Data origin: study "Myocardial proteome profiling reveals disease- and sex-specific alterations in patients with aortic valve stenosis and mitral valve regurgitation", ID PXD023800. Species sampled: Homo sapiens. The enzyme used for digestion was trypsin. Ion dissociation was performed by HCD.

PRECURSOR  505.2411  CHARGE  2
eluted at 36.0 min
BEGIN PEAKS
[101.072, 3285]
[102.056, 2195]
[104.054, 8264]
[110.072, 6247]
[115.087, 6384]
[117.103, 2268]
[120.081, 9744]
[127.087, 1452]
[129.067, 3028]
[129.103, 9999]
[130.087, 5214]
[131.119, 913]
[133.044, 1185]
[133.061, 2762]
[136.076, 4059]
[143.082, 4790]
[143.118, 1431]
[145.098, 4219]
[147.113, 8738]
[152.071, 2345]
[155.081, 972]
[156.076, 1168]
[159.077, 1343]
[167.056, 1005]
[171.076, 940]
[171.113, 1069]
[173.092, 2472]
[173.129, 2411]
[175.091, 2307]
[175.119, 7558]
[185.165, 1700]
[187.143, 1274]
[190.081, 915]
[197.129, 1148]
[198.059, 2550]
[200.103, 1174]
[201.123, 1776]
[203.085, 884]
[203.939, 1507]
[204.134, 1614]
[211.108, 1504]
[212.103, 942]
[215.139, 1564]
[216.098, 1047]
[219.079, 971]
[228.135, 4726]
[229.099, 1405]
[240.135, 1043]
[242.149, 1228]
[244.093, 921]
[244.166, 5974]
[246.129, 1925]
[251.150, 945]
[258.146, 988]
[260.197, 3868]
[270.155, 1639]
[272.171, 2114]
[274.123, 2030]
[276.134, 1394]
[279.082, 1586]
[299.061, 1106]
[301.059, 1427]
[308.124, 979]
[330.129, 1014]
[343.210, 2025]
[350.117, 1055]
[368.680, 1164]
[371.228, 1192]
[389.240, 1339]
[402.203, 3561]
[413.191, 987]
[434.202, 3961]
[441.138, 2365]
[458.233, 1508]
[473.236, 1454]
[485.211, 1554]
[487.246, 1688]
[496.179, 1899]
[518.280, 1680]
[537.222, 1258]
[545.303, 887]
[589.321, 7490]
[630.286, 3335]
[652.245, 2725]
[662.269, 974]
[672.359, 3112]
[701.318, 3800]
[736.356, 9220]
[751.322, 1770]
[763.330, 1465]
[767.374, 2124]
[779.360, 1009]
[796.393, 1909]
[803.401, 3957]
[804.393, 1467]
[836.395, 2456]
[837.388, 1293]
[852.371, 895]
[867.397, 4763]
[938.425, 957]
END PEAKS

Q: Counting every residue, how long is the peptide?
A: Its length is 9 residues.

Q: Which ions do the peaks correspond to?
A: imm(E) 102.056 | imm(M) 104.054 | a2+ 115.087 | y1-H2O+ 129.103 | y1-NH3+ 130.087 | b2+ 143.082 | y1+ 147.113 | a3+ 246.129 | y2+ 260.197 | b3+ 274.123 | internal AEE 330.129 | y6++ 368.680 | y3-H2O+ 371.228 | y3+ 389.240 | y7-CH4SO++ 402.203 | y7++ 434.202 | y4+ 518.280 | y5+ 589.321 | y6-CH4SO+ 672.359 | y6+ 736.356 | y7-CH4SO+ 803.401 | y7+ 867.397 | y8+ 938.425

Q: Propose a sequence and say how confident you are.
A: AAMM(ox)AEELK (99%)

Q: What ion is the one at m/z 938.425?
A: The ion y8+ accounts for m/z 938.425: the last 8 residues (AMMAEELK), charge 1+.

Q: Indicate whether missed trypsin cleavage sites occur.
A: None present.